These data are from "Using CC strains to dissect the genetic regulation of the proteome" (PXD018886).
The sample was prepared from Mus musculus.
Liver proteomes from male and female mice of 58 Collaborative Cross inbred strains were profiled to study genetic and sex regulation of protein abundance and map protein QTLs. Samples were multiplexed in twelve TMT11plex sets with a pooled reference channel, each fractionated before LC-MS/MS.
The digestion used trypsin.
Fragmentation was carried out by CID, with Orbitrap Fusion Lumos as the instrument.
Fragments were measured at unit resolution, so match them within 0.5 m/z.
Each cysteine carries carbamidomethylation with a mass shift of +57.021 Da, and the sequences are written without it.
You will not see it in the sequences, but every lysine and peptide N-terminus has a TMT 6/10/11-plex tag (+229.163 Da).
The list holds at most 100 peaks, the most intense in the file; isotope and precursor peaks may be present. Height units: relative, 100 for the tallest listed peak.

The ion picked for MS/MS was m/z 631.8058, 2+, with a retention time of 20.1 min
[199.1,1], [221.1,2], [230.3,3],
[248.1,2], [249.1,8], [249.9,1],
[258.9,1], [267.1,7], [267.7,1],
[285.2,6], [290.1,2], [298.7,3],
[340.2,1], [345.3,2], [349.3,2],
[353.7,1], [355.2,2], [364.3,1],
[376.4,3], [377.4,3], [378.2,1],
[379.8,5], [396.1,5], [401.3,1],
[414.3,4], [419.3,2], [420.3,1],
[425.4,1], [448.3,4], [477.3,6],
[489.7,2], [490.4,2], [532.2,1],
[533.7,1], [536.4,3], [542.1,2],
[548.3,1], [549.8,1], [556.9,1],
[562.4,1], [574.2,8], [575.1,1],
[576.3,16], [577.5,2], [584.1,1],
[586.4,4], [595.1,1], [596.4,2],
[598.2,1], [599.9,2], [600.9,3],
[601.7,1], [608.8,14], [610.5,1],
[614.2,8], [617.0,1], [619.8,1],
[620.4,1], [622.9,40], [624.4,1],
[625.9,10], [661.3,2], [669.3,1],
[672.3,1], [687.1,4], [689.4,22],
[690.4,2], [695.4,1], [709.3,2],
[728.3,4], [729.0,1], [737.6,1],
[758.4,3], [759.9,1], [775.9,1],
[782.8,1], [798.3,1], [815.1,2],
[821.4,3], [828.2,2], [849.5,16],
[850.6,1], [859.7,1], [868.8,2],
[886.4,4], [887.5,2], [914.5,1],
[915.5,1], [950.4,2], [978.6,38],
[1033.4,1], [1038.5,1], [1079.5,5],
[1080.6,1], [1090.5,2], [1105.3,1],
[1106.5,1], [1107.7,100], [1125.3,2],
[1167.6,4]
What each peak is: 285.2 -> y_2; 414.3 -> y_3; 574.2 -> y_4; 886.4 -> y_7; 377.4 -> b_1; 448.3 -> b_2; 576.3 -> b_3; 689.4 -> b_4; 849.5 -> b_5; 978.6 -> b_6; 1107.7 -> b_7; 267.1 -> y_2-H2O; 396.1 -> y_3-H2O; 1090.5 -> b_7-NH3; 821.4 -> a_5; 622.9 -> precursor-H2O++; 378.2 -> b_1 isotope; 575.1 -> y_4 isotope; 690.4 -> b_4 isotope; 850.6 -> b_5 isotope; 887.5 -> y_7 isotope
ID: FAQLCEEH (99%)
PTMs: only the fixed ones | Monoisotopic mass: 1261.5964 Da | Precursor mass error: +0.5 ppm | Intensity explained: 63% | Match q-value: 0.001 | Measured neutral mass: 1261.597 Da | Termini: one end was not made by the enzyme | Stretches of unproven order: none